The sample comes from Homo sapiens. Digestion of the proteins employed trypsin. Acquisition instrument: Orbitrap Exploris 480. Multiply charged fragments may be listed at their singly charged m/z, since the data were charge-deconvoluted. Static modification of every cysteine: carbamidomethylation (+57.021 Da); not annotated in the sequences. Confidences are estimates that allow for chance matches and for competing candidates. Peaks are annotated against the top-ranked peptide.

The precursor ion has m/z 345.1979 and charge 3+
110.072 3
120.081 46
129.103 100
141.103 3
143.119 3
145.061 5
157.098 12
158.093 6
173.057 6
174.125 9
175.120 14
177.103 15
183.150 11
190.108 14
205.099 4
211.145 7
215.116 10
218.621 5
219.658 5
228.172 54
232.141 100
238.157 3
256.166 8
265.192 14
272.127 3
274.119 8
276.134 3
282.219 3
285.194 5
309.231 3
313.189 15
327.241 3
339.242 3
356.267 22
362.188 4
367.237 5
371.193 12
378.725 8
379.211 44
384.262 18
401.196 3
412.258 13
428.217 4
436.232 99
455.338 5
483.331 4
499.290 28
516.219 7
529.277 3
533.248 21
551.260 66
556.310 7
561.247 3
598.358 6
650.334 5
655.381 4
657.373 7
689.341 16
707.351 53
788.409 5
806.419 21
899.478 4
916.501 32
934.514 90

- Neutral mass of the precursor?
  1032.572 Da = 3 × (m/z − 1.00728).

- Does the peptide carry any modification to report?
  Yes, namely deamidation on N6.

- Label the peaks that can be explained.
    175.120 y1+ +R
  232.141 y2+ +G
  379.211 y3+ +F
  190.108 y3++
  436.232 y4+ +G
  218.621 y4++
  551.260 y5+ +N(+0.98)
  276.134 y5++
  650.334 y6+ +V
  707.351 y7+ +G
  806.419 y8+ +V
  934.514 y9+ +K
  228.172 b2+ +VK
  327.241 b3+ +V
  384.262 b4+ +G
  483.331 b5+ +V
  598.358 b6+ +N(+0.98)
  655.381 b7+ +G
  158.093 y1-NH3+
  215.116 y2-NH3+
  362.188 y3-NH3+
  211.145 b2-NH3+
  309.231 b3-H2O+
  367.237 b4-NH3+
  356.267 a4+
  455.338 a5+
  129.103 internal-VG-CO
  145.061 internal-N(+0.98)G-CO
  157.098 internal-VG
  173.057 internal-N(+0.98)G
  177.103 internal-GF-CO
  205.099 internal-GF
  256.166 internal-VGV
  272.127 internal-GVN(+0.98)
  285.194 internal-KVG
  371.193 internal-VGVN(+0.98)
  120.081 immonium F

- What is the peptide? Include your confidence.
  VKVGVN(+0.98)GFGR
Probability: 0.99